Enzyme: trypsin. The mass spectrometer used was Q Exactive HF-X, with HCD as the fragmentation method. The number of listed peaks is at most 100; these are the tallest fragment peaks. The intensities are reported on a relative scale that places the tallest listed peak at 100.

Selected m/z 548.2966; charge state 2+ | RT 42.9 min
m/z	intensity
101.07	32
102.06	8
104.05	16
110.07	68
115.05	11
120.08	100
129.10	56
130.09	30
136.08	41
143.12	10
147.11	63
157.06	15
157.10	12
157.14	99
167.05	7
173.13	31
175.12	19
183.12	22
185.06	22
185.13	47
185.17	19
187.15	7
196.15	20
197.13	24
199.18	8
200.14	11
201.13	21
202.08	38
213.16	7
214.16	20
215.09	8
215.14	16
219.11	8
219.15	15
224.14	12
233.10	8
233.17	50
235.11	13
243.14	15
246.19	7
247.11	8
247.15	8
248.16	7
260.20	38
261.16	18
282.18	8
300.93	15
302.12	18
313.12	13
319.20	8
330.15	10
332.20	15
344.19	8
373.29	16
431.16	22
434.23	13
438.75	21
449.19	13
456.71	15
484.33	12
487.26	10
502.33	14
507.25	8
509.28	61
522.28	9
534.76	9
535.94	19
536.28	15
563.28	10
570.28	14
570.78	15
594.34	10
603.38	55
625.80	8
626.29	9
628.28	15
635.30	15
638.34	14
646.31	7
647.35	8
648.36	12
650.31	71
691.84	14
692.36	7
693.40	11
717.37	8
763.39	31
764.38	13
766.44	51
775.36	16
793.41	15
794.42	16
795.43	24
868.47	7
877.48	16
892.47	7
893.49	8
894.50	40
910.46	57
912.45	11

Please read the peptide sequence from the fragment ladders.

The precursor's neutral mass is 1094.579 Da, given m/z 548.2966 and charge 2+.

In the y series, reading runs from the C-terminus and begins at water plus a proton (19.018):
y1 147.11: +128.09 = K
y2 260.20: +113.09 = L/I
y3 373.29: +113.09 = L/I
y4 502.33: +129.04 = E
y5 603.38: +101.05 = T
y6 766.44: +163.06 = Y
y7 894.50: +128.06 = Q
End of the y ladder to MH+: 201.09 = a gap (could be N + S, in either order)

b series (read from the N-terminus; start 1.007, a proton):
b2 202.08: +201.07 = a gap (could be N + S, in either order)
b3 330.15: +128.07 = Q

Together the steps give {201.07}QYTELLK, with each open stretch written as its mass. Any L could be I.

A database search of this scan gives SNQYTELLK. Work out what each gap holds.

Gap 201.07 -> SN (201.075)
Its calculated mass is 1094.561 Da, and the precursor gives 1094.579.

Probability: 0.99
Interpreted peaks:
- 101.07: Q immonium
- 102.06: E immonium
- 129.10: y1-H2O
- 130.09: y1-NH3
- 136.08: Y immonium
- 147.11: y1
- 185.06: b2-NH3
- 202.08: b2
- 260.20: y2
- 313.12: b3-NH3
- 330.15: b3
- 344.19: int. TEL
- 373.29: y3
- 438.75: y7-H2O++
- 502.33: y4
- 507.25: int. YTEL
- 603.38: y5
- 766.44: y6
- 877.48: y7-NH3
- 894.50: y7